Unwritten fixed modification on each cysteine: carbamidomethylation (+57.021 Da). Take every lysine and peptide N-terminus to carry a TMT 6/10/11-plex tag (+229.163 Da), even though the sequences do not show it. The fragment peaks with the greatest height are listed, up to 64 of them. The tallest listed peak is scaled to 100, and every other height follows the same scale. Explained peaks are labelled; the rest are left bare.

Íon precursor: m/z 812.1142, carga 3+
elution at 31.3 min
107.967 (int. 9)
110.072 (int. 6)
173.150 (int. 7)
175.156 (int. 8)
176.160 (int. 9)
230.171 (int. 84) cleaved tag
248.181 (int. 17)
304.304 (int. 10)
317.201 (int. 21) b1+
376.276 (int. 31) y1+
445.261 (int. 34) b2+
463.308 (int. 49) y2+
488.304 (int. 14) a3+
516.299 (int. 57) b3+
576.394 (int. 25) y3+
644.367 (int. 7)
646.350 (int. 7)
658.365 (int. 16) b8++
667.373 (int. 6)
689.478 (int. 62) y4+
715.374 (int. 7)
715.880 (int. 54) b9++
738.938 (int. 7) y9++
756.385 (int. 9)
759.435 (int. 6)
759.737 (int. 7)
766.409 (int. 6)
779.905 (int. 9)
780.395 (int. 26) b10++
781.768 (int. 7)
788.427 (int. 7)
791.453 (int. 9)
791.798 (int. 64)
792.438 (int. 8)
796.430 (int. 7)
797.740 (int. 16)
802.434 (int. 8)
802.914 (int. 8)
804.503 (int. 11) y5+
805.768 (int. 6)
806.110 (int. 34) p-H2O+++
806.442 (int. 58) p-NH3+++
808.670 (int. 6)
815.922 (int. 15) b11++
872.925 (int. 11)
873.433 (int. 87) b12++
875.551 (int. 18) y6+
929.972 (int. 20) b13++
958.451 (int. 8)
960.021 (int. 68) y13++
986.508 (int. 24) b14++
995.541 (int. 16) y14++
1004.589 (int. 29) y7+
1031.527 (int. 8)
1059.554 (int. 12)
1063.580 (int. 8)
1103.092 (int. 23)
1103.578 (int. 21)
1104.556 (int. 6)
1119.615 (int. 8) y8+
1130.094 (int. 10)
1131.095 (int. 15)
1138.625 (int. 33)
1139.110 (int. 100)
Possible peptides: {"SQAPCANKDEADLISK": "99%"}
Calculated mass: 2433.3142 Da | Explained intensity: 62% | Backbone bonds with an ion: 12 of 15 | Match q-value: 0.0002 | Order not fixed by the main ion series: P4-N7

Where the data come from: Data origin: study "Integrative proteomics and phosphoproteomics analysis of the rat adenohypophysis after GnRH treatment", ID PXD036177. Material from Rattus norvegicus was analysed. Sample details: material: adenohypophysis; multiplexed conditions: negative control and GnRH (gonadorelin) treated. Protease for the digest: trypsin. The mass spectrometer used was Q Exactive HF, with HCD as the fragmentation method.